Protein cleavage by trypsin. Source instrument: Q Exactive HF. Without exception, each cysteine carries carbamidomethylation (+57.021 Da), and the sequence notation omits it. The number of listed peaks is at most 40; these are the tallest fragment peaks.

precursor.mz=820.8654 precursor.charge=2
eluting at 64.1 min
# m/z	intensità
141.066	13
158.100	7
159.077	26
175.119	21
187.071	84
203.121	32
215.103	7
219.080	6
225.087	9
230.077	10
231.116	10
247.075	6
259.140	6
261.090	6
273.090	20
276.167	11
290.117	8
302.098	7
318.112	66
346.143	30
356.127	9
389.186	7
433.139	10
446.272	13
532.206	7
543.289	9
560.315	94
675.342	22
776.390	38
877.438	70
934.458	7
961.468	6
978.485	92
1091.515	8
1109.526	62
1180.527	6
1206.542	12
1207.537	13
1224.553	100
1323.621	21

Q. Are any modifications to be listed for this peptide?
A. The answer is no.

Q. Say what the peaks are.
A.
| m/z | ion |
|---|---|
| 175.119 | y1 +R |
| 276.167 | y2 +T |
| 446.272 | y4 +GL |
| 560.315 | y5 +N |
| 675.342 | y6 +D |
| 776.390 | y7 +T |
| 877.438 | y8 +T |
| 978.485 | y9 +T |
| 1109.526 | y10 +M |
| 1224.553 | y11 +D |
| 1323.621 | y12 +V |
| 187.071 | b2 +GE |
| 318.112 | b3 +M |
| 532.206 | b5 +VD |
| 259.140 | y2-NH3 |
| 543.289 | y5-NH3 |
| 961.468 | y9-NH3 |
| 1091.515 | y10-H2O |
| 1206.542 | y11-H2O |
| 1207.537 | y11-NH3 |
| 159.077 | a2 |
| 290.117 | a3 |
| 203.121 | MV-CO internal |
| 215.103 | VD internal |
| 219.080 | DM-CO internal |
| 230.077 | DN internal |
| 231.116 | MV internal |
| 247.075 | DM internal |
| 261.090 | EM internal |
| 346.143 | MVD internal |

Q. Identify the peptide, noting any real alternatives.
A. GEMVDMTTTDNGLTR
How sure: near certain

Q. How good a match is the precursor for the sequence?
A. Against the calculated m/z of 820.8664, the error is -1.2 ppm.